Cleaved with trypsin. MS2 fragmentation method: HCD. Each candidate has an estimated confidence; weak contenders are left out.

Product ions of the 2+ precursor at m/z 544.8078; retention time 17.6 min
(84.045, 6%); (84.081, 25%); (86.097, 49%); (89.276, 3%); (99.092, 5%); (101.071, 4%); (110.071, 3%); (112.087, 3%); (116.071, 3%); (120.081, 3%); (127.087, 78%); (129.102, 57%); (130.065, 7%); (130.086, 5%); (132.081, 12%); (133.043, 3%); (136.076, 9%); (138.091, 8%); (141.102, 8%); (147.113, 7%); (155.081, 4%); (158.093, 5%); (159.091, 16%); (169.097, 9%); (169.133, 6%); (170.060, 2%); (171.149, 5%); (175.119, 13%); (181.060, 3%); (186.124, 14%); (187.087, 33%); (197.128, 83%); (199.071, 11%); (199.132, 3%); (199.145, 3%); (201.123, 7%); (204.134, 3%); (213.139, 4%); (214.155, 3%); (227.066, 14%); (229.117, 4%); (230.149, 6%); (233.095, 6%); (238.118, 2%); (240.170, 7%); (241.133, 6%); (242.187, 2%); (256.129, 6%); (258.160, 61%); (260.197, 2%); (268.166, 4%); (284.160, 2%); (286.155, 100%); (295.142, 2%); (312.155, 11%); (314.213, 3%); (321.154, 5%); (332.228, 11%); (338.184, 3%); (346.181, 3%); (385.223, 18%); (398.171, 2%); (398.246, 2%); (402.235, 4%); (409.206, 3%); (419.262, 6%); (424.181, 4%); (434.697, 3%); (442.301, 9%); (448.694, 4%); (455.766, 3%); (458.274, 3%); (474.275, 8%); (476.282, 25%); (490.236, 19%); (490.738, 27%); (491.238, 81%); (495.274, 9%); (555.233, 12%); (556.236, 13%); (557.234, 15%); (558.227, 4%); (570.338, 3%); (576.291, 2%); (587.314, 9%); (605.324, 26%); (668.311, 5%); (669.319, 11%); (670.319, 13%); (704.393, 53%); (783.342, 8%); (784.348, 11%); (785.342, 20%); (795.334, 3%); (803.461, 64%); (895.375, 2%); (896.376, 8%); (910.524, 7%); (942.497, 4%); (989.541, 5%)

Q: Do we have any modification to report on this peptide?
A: Yes: carbamidomethylation on K8.

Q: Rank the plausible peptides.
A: VWVVEGSK(cam)K
Probability: 90%

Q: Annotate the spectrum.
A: 84.045 -> immonium E-H2O | 84.081 -> immonium K-NH3 | 129.102 -> y1-H2O | 130.086 -> y1-NH3 | 147.113 -> y1 | 159.091 -> immonium W | 258.160 -> a2 | 286.155 -> b2 | 332.228 -> y2 | 385.223 -> b3 | 402.235 -> y7²⁺ | 419.262 -> y3 | 458.274 -> y4-H2O | 476.282 -> y4 | 495.274 -> y8²⁺ | 587.314 -> y5-H2O | 605.324 -> y5 | 704.393 -> y6 | 803.461 -> y7 | 942.497 -> b8 | 989.541 -> y8